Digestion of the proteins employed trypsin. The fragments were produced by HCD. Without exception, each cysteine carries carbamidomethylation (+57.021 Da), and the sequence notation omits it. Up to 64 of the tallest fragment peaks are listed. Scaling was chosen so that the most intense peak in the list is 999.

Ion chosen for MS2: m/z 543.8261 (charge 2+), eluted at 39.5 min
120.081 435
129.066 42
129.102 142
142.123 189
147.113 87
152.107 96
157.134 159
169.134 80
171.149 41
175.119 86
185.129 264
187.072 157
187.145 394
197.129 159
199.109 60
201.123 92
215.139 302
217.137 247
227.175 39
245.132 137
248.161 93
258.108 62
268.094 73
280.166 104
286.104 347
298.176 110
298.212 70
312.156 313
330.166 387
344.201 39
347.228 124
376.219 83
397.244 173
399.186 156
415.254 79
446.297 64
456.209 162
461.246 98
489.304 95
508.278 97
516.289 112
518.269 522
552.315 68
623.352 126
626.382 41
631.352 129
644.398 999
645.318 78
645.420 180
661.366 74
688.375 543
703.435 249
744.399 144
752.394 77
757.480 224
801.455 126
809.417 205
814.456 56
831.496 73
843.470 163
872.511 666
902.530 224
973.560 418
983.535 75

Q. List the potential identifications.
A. LTDLPTVVTK [high, 99%]

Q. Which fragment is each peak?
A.
- 129.102: y1-H2O
- 147.113: y1
- 187.145: a2
- 197.129: b2-H2O
- 215.139: b2
- 248.161: y2
- 280.166: internal PTV-H2O
- 298.176: internal PTV
- 312.156: b3-H2O
- 330.166: b3
- 347.228: y3
- 397.244: internal PTVV
- 446.297: y4
- 626.382: y6-H2O
- 644.398: y6
- 757.480: y7
- 872.511: y8
- 973.560: y9

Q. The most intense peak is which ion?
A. m/z 644.398 represents y6, namely the last 6 residues (PTVVTK), charge 1+.

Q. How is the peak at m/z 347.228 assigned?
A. The peak at m/z 347.228 is assigned to y3, which represents the last 3 residues (VTK), charge 1+.

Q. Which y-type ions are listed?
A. y1, y2, y3, y4, y6, y7, y8 and y9.

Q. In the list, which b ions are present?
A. b2 and b3.